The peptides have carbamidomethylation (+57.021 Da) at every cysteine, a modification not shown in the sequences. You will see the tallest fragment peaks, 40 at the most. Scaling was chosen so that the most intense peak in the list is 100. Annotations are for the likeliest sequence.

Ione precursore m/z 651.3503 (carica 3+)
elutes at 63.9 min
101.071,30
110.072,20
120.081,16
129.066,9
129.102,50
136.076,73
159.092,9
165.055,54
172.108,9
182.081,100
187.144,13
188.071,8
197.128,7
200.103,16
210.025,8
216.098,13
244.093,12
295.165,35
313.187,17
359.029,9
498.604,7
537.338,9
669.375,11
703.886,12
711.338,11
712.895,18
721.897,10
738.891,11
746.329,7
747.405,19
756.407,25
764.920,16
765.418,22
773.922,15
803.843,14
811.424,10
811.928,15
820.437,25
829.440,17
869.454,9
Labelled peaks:
  101.071 a(1)
  136.076 imm Y
  172.108 a(2)
  182.081 y(1)
  200.103 b(2)
  216.098 int SQ
  244.093 int NE
  295.165 y(2)
  313.187 b(3)
  537.338 b(5)-NH3
  669.375 b(12)-H2O^2
  712.895 b(13)-H2O^2
  721.897 b(13)^2
  756.407 b(14)-H2O^2
  765.418 b(14)^2
  811.424 y(14)-H2O^2
  811.928 y(14)-H2O^2 iso1
  820.437 y(14)^2
  829.440 b(15)^2
Rank 1: QALKIKEINETSSSQLY
Conf.: 90%
Modified residues: none | Molecular formula: C85H142N22O30 | Precursor error: +1.5 ppm | Cleavages seen: 6 of 16 | Species: Homo sapiens | Cleavage: one end was not made by the enzyme | Order not fixed by the main ion series: Q1-A2, K4-S13

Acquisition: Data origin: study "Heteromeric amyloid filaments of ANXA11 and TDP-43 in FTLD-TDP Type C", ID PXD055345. This one is from Homo sapiens. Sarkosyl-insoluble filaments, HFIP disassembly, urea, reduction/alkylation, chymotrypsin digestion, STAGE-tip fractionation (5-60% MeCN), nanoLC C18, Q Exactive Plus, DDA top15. Sample details: material: prefrontal cortex, sarkosyl-insoluble filament extract; clinical group: FTLD-TDP type C; extract: sarkosyl-insoluble, chymotrypsin digest; fraction: 3. Protease for the digest: chymotrypsin. Tandem mass spectra were obtained on Q Exactive Plus by means of HCD fragmentation.